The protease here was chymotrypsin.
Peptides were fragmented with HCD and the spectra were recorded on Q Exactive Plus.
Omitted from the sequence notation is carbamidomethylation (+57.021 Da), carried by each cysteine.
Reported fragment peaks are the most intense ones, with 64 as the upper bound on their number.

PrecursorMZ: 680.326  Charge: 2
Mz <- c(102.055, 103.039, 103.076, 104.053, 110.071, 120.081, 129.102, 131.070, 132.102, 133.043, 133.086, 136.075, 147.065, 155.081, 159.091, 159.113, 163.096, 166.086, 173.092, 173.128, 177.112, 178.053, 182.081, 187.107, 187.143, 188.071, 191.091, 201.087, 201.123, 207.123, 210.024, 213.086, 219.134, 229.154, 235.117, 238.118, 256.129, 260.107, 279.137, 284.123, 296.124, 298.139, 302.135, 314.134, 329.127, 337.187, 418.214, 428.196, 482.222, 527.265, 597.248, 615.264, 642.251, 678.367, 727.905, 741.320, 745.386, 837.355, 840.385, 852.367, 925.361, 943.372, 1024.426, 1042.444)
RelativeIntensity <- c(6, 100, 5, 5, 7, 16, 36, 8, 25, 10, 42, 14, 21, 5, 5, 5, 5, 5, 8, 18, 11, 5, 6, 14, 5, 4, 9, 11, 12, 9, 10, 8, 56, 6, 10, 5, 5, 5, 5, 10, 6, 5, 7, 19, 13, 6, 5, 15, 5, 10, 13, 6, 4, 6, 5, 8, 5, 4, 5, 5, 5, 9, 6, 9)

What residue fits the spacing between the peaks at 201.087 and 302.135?
Observed difference: 101.048. Matching residue: threonine (T). Residue mass: 101.048.

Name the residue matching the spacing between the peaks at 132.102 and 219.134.
The spacing of 87.032 matches serine (S), whose residue mass is 87.032.

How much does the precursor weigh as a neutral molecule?
Result 1358.637 Da; calc: (m/z − 1.00728) × 2.

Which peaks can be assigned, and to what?
132.102 y1, 219.134 y2, 745.386 y7, 201.087 b2, 302.135 b3, 615.264 b6, 943.372 b9, 1042.444 b10, 201.123 y2-H2O, 284.123 b3-H2O, 597.248 b6-H2O, 925.361 b9-H2O, 1024.426 b10-H2O, 102.055 a1, 173.092 a2, 296.124 int(TPD-H2O), 314.134 int(TPD), 329.127 int(PAC), 428.196 int(PACV), 482.222 int(PDTPA), 527.265 int(PACVV), 642.251 int(PDTPAC), 133.043 Imm-C(cam)

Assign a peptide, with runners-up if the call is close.
EATPDTPACVVSL
Confidence: 99%